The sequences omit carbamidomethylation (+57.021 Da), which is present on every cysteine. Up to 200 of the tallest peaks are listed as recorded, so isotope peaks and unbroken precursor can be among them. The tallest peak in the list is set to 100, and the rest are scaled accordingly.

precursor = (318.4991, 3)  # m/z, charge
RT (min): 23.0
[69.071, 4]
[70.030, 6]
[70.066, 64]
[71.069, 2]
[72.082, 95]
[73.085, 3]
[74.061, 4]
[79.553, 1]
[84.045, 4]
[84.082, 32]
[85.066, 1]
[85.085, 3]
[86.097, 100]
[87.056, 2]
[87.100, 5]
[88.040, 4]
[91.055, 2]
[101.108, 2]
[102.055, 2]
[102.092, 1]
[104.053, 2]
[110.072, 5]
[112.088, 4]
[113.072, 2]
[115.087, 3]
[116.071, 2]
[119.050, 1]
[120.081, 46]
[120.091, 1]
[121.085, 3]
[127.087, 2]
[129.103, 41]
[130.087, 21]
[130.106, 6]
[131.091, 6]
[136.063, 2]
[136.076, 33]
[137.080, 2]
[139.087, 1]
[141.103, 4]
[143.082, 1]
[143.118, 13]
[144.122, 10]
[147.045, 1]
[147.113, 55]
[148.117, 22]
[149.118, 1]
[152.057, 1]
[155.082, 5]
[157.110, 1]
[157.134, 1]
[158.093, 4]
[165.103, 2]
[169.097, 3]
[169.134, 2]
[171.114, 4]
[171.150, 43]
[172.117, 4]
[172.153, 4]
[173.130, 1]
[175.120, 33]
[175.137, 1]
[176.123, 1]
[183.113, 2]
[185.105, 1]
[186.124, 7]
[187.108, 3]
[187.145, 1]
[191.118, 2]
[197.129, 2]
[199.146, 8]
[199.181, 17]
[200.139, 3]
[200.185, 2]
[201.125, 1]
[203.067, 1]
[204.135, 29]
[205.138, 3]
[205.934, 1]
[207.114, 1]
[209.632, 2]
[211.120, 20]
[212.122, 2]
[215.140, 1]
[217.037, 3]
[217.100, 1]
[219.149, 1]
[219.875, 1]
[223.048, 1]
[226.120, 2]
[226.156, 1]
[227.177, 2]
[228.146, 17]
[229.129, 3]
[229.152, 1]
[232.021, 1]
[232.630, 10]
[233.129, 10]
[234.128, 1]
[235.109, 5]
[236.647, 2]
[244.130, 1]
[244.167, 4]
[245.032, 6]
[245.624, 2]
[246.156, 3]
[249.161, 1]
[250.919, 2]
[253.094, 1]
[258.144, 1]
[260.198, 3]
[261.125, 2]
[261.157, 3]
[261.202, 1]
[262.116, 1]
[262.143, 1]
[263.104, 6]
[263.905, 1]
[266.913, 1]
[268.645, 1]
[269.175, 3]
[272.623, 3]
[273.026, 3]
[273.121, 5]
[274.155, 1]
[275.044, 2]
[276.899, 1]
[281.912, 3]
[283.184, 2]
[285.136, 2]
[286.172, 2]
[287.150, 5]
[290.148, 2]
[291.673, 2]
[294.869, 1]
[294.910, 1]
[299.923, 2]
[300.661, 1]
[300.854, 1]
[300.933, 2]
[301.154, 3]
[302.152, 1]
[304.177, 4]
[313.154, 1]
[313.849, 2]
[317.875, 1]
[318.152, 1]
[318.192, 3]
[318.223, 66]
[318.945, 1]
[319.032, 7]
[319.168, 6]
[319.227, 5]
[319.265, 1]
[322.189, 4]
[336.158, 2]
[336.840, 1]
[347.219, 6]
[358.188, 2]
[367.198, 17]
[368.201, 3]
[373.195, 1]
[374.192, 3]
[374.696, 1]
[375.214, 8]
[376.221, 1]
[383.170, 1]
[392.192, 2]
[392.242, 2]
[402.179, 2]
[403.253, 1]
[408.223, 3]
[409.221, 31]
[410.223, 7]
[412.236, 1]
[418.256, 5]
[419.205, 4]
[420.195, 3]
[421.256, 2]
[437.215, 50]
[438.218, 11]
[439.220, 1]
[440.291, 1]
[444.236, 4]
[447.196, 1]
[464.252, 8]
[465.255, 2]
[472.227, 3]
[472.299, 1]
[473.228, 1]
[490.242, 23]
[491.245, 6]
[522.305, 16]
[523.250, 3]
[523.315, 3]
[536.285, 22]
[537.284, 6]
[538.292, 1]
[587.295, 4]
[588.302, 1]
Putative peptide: ARFDPYGK
Estimated probability: 99%
Theoretical neutral mass: 952.4767 Da; Mass error: -1.3 ppm; Bonds covered: 6 of 7; Organism: Homo sapiens; Measured neutral mass: 952.475 Da
Ion assignments: 147.113 y1, 74.061 y1^2, 204.135 y2, 367.198 y3, 464.252 y4, 232.630 y4^2, 228.146 b2, 375.214 b3, 490.242 b4, 245.624 b4^2, 587.295 b5, 129.103 y1-H2O, 130.087 y1-NH3, 186.124 y2-H2O, 187.108 y2-NH3, 211.120 b2-NH3, 358.188 b3-NH3, 472.227 b4-H2O, 347.219 a3, 419.205 internal-RFD, 70.066 imm P, 84.082 imm K-NH3, 88.040 imm D, 101.108 imm K, 112.088 imm R-NH3, 120.081 imm F, 136.076 imm Y, 71.069 imm P 13C, 85.085 imm K-NH3 13C, 121.085 imm F 13C, 130.106 y1-H2O 13C, 131.091 y1-NH3 13C, 137.080 imm Y 13C, 205.138 y2 13C, 212.122 b2-NH3 13C, 229.152 b2 13C, 368.201 y3 13C, 376.221 b3 13C, 465.255 y4 13C, 473.228 b4-H2O 13C, 491.245 b4 13C, 588.302 b5 13C

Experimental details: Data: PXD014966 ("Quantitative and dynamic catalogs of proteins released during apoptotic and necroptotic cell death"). Organism: Homo sapiens. Recorded for this sample: treatment: vehicle (DMSO); time: 7 h; method: label-free. Protease: trypsin. Fragmentation type: HCD.